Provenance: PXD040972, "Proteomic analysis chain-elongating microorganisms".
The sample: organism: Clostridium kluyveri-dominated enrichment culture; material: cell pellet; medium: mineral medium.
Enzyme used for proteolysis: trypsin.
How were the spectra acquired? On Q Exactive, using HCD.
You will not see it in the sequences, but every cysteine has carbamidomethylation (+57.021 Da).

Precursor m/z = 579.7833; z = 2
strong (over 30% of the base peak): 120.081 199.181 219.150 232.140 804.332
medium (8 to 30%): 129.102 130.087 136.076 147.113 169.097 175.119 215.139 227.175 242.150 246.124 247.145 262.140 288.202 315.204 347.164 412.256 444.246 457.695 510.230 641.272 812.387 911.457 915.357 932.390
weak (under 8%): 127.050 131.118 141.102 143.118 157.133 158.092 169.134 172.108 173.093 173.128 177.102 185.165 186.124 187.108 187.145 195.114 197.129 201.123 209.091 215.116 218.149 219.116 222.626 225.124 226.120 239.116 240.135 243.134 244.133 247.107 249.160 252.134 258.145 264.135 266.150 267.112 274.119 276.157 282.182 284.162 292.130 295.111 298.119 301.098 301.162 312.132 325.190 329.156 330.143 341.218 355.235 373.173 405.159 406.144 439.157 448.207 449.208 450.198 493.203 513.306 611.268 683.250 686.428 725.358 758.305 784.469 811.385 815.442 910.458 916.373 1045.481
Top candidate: LLQYMYN[Deamidated]GR
How sure: 0.99
Calculated mass: 1157.5539 Da | Precursor error: -1.6 ppm | Intensity explained: 39% | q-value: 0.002 | Observed mass: 1157.552 Da
Ion assignments: y1 at 175.119; y2 at 232.140; y3 at 347.164; y4 at 510.230; y5 at 641.272; y6 at 804.332; y7 at 932.390; y8 at 1045.481; b2 at 227.175; b3 at 355.235; y1-NH3 at 158.092; y2-NH3 at 215.116; y3-H2O at 329.156; y3-NH3 at 330.143; y4-NH3 at 493.203; y4-NH3++ at 247.107; y7-NH3 at 915.357; a2 at 199.181; imm Y at 136.076